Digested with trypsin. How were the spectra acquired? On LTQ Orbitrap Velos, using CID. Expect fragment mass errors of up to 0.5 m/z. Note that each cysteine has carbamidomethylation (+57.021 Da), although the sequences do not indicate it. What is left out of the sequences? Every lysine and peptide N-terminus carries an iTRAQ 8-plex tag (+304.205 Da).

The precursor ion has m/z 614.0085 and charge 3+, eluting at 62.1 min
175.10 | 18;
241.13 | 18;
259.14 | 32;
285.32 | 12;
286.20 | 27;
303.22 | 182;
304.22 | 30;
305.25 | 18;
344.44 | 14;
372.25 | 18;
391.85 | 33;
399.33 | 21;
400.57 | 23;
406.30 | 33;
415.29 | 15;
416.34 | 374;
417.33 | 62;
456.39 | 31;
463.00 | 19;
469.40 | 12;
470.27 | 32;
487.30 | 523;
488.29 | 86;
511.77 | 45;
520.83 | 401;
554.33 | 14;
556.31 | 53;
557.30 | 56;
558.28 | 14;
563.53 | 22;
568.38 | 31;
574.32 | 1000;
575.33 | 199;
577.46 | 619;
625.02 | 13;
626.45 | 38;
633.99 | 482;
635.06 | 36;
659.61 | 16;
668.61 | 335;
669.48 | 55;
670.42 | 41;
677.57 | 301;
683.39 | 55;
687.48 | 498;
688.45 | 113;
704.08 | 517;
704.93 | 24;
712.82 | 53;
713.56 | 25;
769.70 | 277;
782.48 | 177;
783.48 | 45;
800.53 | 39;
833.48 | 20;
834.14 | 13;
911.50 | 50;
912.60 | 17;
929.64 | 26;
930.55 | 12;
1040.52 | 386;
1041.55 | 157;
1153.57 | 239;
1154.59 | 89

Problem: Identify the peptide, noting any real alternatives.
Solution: TGYGVEELISALQR (prob. 99%)

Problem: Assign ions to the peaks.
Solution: y1 175.10, y2 303.22, y3 416.34, y4 487.30, y5 574.32, y6 687.48, y7 800.53, y8 929.64, b1 406.30, b3 626.45, b4 683.39, b5 782.48, b6 911.50, b7 1040.52, b7++ 520.83, b8 1153.57, b8++ 577.46, b9++ 633.99, b10++ 677.57, b11++ 712.82, b12++ 769.70, y2-NH3 286.20, y3-NH3 399.33, y4-NH3 470.27, y5-H2O 556.31, y5-NH3 557.30, b7-H2O++ 511.77, b8-H2O++ 568.38, b10-H2O++ 668.61, b11-H2O++ 704.08, y3 isotope 417.33, y4 isotope 488.29, y5-NH3 isotope 558.28, y5 isotope 575.33, y6 isotope 688.45, b6 isotope 912.60, y8 isotope 930.55, b7 isotope 1041.55, b8 isotope 1154.59

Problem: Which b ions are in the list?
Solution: b1, b3, b4, b5, b6, b7, b8, b9, b10, b11 and b12.